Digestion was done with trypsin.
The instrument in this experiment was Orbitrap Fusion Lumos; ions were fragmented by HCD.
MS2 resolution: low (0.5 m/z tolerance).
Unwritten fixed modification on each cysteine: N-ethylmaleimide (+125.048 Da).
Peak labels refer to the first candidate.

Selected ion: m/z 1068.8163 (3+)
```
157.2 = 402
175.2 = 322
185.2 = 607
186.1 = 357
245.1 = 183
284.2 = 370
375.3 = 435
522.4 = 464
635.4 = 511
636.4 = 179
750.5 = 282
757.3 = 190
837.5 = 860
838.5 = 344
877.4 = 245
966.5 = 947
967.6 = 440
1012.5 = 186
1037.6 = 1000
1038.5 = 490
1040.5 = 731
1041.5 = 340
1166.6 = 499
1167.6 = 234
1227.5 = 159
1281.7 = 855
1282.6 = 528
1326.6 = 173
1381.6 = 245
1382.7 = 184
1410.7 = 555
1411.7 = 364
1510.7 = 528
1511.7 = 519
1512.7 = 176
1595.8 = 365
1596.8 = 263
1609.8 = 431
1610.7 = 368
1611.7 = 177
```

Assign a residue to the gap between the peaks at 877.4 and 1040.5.
For a gap of 163.1, the match is tyrosine (Y), with residue mass 163.1.

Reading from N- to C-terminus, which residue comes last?
Arginine, R.

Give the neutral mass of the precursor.
Using (m/z − 1.00728) × 3, the mass is 3203.427 Da.

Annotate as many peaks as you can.
175.2 [y1 +R], 375.3 [y3 +SI], 522.4 [y4 +F], 635.4 [y5 +I], 750.5 [y6 +D], 837.5 [y7 +S], 966.5 [y8 +E], 1037.6 [y9 +A], 1166.6 [y10 +E], 1281.7 [y11 +D], 1410.7 [y12 +E], 1595.8 [y14 +GQ], 185.2 [b2 +AL], 284.2 [b3 +V], 877.4 [b7], 1040.5 [b8 +Y], 1381.6 [b11 +PED], 1609.8 [b13 +EV], 1012.5 [a8], 157.2 [a2 or y1-H2O], 1510.7 [b12 or y25²⁺], 636.4 [y5+i], 838.5 [y7+i], 967.6 [y8+i], 1038.5 [y9+i], 1041.5 [b8+i], 1167.6 [y10+i], 1282.6 [y11+i], 1382.7 [b11+i], 1411.7 [y12+i], 1596.8 [y14+i], 1610.7 [b13+i]

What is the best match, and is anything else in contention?
1. ALVLDCHYPEDEVGQEDEAESDIFSIR, near certain, 99%